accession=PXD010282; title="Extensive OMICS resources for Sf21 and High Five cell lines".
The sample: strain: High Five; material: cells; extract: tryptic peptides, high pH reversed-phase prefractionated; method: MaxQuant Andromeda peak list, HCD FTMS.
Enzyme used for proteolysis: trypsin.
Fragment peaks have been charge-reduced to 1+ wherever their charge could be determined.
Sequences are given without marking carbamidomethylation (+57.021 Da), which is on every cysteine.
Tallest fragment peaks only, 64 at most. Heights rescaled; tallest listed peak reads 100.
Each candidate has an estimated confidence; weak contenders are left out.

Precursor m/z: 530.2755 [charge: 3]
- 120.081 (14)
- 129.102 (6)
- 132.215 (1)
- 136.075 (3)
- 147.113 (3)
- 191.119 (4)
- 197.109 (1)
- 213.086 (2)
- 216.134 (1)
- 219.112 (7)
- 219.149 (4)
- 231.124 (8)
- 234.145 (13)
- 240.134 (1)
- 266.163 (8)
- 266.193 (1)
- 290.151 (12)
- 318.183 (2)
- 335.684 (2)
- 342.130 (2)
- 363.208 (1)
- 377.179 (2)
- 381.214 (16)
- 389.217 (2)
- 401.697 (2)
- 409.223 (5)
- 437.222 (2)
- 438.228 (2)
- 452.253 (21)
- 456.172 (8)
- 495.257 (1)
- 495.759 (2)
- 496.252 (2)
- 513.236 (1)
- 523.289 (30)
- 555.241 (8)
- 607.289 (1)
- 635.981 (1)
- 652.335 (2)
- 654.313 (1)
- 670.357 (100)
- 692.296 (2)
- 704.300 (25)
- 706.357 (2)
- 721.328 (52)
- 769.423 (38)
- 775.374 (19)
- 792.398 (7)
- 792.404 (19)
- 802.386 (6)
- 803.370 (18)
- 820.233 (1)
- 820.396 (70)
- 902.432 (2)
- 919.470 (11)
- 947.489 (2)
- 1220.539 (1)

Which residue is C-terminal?
Lysine [K].

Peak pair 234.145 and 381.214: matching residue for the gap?
The residue matching the gap of 147.069 is phenylalanine (F), residue mass 147.068.

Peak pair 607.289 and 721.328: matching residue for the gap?
A gap of 114.039 fits asparagine (N), residue mass 114.043.

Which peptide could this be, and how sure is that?
KHPDENVVFAAFSK (prob. 99%)

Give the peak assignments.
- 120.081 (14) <Imm-F>
- 129.102 (6) <y1-H2O>
- 132.215 (1) <none>
- 136.075 (3) <none>
- 147.113 (3) <y1>
- 191.119 (4) <internal FA-CO>
- 197.109 (1) <none>
- 213.086 (2) <internal PD>
- 216.134 (1) <y2-H2O>
- 219.112 (7) <internal FA>
- 219.149 (4) <none>
- 231.124 (8) <none>
- 234.145 (13) <y2>
- 240.134 (1) <none>
- 266.163 (8) <b2>
- 266.193 (1) <none>
- 290.151 (12) <internal FAA>
- 318.183 (2) <internal VFA>
- 335.684 (2) <y6++>
- 342.130 (2) <internal PDE>
- 363.208 (1) <b3>
- 377.179 (2) <none>
- 381.214 (16) <y3>
- 389.217 (2) <internal VFAA>
- 401.697 (2) <b7-H2O++>
- 409.223 (5) <none>
- 437.222 (2) <internal FAAF>
- 438.228 (2) <none>
- 452.253 (21) <y4>
- 456.172 (8) <internal PDEN>
- 495.257 (1) <none>
- 495.759 (2) <none>
- 496.252 (2) <none>
- 513.236 (1) <none>
- 523.289 (30) <y5>
- 555.241 (8) <internal PDENV>
- 607.289 (1) <b5>
- 635.981 (1) <none>
- 652.335 (2) <y6-H2O>
- 654.313 (1) <internal PDENVV>
- 670.357 (100) <y6>
- 692.296 (2) <none>
- 704.300 (25) <b6-NH3>
- 706.357 (2) <none>
- 721.328 (52) <b6>
- 769.423 (38) <y7>
- 775.374 (19) <none>
- 792.398 (7) <none>
- 792.404 (19) <a7>
- 802.386 (6) <b7-H2O>
- 803.370 (18) <b7-NH3>
- 820.233 (1) <none>
- 820.396 (70) <b7>
- 902.432 (2) <b8-NH3>
- 919.470 (11) <b8>
- 947.489 (2) <none>
- 1220.539 (1) <none>

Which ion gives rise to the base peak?
The ion observed at m/z 670.357 is y6. It represents the last 6 residues (FAAFSK), charge 1+.

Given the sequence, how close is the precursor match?
Referenced to the computed m/z of 530.2755, the error is +0.1 ppm.

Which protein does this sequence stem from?
High mobility group protein DSP1-like isoform X1 (LOC126912596, A0A9R0EAG9, Spodoptera frugiperda), residues 338 to 351 (other genes whose proteins hold it: 2).

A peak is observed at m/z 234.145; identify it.
The peak at m/z 234.145 comes from y2, that is, the last 2 residues (SK), charge 1+.